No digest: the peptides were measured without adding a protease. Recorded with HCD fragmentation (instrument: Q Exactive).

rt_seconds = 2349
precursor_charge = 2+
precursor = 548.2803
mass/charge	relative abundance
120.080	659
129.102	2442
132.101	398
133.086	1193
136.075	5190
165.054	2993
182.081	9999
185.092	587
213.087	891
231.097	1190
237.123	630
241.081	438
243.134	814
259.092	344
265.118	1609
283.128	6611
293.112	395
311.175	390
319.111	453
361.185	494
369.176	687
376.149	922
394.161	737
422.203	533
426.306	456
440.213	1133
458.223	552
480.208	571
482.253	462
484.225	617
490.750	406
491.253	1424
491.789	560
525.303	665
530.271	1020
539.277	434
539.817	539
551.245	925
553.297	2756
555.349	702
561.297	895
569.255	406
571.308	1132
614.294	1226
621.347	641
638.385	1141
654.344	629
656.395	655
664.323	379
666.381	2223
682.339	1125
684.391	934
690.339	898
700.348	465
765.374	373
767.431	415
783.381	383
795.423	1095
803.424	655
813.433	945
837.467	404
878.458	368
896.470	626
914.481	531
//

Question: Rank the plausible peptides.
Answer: {"EEKALIETY": "almost certain"}

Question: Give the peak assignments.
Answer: 182.081: y1 | 283.128: y2 | 837.467: y7 | 259.092: b2 | 458.223: b4 | 571.308: b5 | 684.391: b6 | 813.433: b7 | 914.481: b8 | 265.118: y2-H2O | 394.161: y3-H2O | 241.081: b2-H2O | 369.176: b3-H2O | 440.213: b4-H2O | 553.297: b5-H2O | 666.381: b6-H2O | 795.423: b7-H2O | 896.470: b8-H2O | 231.097: a2 | 656.395: a6 | 539.277: p-H2O^2+ | 243.134: IE internal | 426.306: KALI internal | 136.075: imm(Y)